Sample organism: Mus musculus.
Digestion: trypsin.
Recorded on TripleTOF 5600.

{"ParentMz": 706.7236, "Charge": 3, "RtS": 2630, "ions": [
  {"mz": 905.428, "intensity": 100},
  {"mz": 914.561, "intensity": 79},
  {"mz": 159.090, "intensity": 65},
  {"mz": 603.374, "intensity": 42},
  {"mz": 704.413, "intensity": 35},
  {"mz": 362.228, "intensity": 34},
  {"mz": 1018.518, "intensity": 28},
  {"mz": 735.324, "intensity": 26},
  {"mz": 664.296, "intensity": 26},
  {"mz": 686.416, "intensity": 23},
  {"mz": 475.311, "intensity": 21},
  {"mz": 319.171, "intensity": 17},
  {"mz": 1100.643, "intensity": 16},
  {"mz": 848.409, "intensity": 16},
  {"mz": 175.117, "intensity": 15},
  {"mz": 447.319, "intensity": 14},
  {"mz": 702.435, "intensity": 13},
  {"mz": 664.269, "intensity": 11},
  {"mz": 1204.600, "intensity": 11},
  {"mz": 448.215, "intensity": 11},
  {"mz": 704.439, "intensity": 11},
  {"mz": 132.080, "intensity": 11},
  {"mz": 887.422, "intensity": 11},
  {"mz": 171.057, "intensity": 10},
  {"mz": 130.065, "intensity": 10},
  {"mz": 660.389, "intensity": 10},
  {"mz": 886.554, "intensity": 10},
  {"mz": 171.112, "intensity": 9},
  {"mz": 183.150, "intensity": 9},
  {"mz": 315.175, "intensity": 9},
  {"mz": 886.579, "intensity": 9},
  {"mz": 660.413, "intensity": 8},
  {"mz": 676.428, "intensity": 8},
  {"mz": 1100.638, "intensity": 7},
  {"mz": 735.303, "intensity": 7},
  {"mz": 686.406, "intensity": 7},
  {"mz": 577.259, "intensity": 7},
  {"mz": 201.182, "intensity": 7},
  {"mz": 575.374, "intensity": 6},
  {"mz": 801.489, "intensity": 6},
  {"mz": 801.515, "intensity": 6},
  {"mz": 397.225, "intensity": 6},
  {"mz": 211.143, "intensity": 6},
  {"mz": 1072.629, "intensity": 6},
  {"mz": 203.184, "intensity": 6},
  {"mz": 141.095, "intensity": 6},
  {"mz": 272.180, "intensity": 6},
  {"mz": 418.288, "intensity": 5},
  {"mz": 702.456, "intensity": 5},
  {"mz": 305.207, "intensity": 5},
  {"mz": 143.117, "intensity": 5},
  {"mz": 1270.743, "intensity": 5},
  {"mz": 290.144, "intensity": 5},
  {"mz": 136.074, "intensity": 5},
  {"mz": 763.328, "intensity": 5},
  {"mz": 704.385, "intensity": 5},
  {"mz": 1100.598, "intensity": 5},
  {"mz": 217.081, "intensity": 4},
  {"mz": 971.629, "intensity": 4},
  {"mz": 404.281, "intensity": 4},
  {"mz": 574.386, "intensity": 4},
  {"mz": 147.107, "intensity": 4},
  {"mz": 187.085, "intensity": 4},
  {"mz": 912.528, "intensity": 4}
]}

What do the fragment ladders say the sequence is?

Charge 3+ and m/z 706.7236 put the neutral mass of the precursor at 2117.149 Da.

Reading the y ions from the C-terminus, with water plus a proton (19.018) as the start:
y1 175.117: +156.099 = R
y3 319.171: +144.054 = a gap, perhaps G + S
y4 448.215: +129.044 = E
y5 577.259: +129.044 = E
y6 664.296: +87.037 = S
y7 735.324: +71.028 = A
y8 848.409: +113.085 = L/I
y9 905.428: +57.019 = G
y10 1018.518: +113.090 = L/I
y11 1204.600: +186.082 = W
Mass difference, last y ion to MH+: 913.56 = unidentified residues

b series read N-terminus first; origin at a proton (1.007):
b1 362.228: +361.221 = G with the terminal +304.21
b2 475.311: +113.083 = L/I
b3 603.374: +128.063 = Q
b4 704.413: +101.039 = T
b6 914.561: +210.148 = a gap, perhaps L/I + P
b7 1100.643: +186.082 = W
b9 1270.743: +170.100 = a gap, perhaps A + V, or G + L/I

Reading, N- to C-terminus: (itraq8)-GLQT[210.148 Da]WLGLASEE[144.054 Da]R (unresolved stretches are given as masses). I and L are not distinguished.

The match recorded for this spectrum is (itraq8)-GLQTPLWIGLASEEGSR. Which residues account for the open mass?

PL accounts for the 210.148 gap (calc. 210.137).
GS accounts for the 144.054 gap (calc. 144.053).
Whole peptide: calculated 2117.142 Da, measured 2117.149.

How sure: 90%
Matched peaks: 143.117 [IG-CO internal] | 159.090 [imm. W] | 171.112 [IG internal] | 175.117 [y1+] | 183.150 [PL-CO internal] | 211.143 [PL internal] | 217.081 [SE internal] | 319.171 [y3+] | 362.228 [b1+] | 397.225 [PLW internal] | 447.319 [a2+] | 448.215 [y4+] | 475.311 [b2+] | 575.374 [a3+] | 577.259 [y5+] | 603.374 [b3+] | 664.296 [y6+] | 676.428 [a4+] | 686.416 [b4-H2O+] | 704.413 [b4+] | 735.324 [y7+] | 801.489 [b5+] | 848.409 [y8+] | 887.422 [y9-H2O+] | 905.428 [y9+] | 914.561 [b6+] | 1018.518 [y10+] | 1100.643 [b7+] | 1204.600 [y11+] | 1270.743 [b9+]